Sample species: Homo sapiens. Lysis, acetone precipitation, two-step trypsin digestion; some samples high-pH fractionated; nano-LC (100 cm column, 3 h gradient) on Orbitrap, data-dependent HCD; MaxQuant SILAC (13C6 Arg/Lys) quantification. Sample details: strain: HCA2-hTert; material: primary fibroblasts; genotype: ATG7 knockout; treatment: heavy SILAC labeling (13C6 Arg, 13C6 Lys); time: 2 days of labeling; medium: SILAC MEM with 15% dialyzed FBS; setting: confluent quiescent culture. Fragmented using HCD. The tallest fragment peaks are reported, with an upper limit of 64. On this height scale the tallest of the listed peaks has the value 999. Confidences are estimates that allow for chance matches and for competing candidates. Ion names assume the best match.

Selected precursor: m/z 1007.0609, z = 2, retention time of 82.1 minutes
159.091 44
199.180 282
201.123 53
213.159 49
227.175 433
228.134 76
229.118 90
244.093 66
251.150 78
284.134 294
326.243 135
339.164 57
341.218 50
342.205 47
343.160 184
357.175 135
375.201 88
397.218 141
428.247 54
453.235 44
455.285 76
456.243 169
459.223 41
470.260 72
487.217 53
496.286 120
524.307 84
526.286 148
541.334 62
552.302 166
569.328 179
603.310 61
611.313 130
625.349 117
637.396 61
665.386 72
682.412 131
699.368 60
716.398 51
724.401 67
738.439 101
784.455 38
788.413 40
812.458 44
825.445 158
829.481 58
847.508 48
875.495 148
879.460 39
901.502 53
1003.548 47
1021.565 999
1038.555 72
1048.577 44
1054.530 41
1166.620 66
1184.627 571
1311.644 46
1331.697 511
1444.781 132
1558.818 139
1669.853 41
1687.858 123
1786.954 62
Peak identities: {"y(2)+": 284.134, "y(3)+": 397.218, "y(4)+": 496.286, "y(5)+": 611.313, "y(6)+": 724.401, "y(7)+": 825.445, "y(9)+": 1021.565, "y(10)+": 1184.627, "y(11)+": 1331.697, "y(12)+": 1444.781, "y(13)+": 1558.818, "y(14)+": 1687.858, "b(2)+": 227.175, "b(3)+": 326.243, "b(4)+": 455.285, "b(5)+": 569.328, "b(6)+": 682.412, "b(7)+": 829.481, "y(9)-H2O+": 1003.548, "y(10)-H2O+": 1166.620, "y(14)-H2O+": 1669.853, "b(5)-NH3+": 552.302, "b(6)-NH3+": 665.386, "b(7)-NH3+": 812.458, "a(2)+": 199.180, "a(5)+": 541.334, "VT internal": 201.123, "IV internal": 213.159, "NL internal": 228.134, "VE internal": 229.118, "EN internal": 244.093, "LH internal": 251.150, "ENL-H2O internal": 339.164, "VEN internal": 343.160, "ENL internal": 357.175, "NLF internal": 375.201, "IVEN internal": 456.243, "PVTLD internal": 526.286, "PVTLDV internal": 625.349}
Shortlist: {"IIVENLFYPVTLDVLHQ": "very high, 99%"}
Modified residues: none | Formula: C96H149N21O26 | Precursor mass error: +4.5 ppm | Protein: Polypyrimidine tract-binding protein 1 (PTBP1, P26599) | Position in protein: 186-202 | Organism: Homo sapiens | Observed mass: 2012.107 Da